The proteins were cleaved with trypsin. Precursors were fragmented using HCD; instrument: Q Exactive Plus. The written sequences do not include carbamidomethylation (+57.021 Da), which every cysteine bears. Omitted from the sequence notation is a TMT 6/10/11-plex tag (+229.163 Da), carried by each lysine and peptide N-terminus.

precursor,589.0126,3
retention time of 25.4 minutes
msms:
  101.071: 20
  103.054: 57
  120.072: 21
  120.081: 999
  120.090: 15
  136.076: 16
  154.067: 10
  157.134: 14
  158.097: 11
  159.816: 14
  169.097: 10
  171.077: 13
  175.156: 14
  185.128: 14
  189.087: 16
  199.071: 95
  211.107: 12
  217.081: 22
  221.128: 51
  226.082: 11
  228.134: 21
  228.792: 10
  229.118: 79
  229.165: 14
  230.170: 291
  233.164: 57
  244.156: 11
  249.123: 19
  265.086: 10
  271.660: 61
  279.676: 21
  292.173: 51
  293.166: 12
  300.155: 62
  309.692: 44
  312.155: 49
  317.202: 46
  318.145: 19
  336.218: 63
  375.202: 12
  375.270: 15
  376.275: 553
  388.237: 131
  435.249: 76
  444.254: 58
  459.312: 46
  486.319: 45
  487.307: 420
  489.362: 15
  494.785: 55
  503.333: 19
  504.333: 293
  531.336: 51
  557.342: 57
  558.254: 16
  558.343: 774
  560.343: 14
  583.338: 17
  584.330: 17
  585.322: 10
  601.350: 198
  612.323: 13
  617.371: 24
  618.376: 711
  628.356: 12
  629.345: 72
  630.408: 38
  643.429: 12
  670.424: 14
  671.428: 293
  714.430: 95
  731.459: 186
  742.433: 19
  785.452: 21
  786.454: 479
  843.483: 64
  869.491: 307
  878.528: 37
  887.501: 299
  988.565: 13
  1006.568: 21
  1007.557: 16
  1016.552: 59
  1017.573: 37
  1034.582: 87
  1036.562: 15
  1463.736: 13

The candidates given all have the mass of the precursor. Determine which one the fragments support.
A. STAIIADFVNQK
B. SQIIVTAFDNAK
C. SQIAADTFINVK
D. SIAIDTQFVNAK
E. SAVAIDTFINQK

Which one? E, SAVAIDTFINQK. For the b and y ions, the match counts are 5 for A, 4 for B, 3 for C, 2 for D and 13 for E.

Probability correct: 99%
Matched peaks: y1 376.275 | y2 504.333 | y3 618.376 | y3(2+) 309.692 | y4 731.459 | y5 878.528 | b1 317.202 | b2 388.237 | b3 487.307 | b4 558.343 | b5 671.428 | b6 786.454 | b7 887.501 | y2-17(2+) 244.156 | y3-17 601.350 | y4-17 714.430 | b7-18 869.491 | b8-18 1016.552 | a3 459.312 | a5 643.429 | prec-17(3+) 583.338 | int. AI-28 157.134 | int. AI 185.128 | int. DT-28 189.087 | int. DT-18 199.071 | int. DT 217.081 | int. TF-28 221.128 | int. IN 228.134 | int. ID 229.118 | int. TF 249.123 | int. AID 300.155 | int. FIN 375.202 | immonium Q 101.071 | immonium F 120.081 | intact tag 230.170